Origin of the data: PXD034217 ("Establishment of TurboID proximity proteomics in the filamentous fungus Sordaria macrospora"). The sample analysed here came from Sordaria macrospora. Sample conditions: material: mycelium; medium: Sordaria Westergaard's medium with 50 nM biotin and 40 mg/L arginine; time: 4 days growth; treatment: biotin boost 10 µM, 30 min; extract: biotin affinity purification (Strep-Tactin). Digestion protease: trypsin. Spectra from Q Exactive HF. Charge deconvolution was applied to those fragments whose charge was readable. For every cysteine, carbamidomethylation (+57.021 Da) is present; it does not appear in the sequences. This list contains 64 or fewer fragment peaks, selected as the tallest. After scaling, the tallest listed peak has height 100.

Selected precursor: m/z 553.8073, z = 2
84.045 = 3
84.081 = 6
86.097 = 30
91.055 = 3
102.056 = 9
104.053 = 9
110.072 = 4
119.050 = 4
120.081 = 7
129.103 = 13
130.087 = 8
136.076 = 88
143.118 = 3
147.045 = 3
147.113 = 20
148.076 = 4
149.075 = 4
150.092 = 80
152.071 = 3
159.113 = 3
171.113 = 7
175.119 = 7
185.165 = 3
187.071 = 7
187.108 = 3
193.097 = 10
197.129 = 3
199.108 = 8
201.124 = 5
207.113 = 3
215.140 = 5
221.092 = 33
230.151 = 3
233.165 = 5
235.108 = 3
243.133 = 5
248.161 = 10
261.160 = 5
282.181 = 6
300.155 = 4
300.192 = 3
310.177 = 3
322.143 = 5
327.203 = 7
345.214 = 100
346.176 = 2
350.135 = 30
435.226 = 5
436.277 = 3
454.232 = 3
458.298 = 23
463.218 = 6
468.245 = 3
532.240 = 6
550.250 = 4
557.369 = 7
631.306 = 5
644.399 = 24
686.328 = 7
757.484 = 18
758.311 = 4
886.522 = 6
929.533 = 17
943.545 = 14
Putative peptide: unassigned
Precursor neutral mass: 1105.600 Da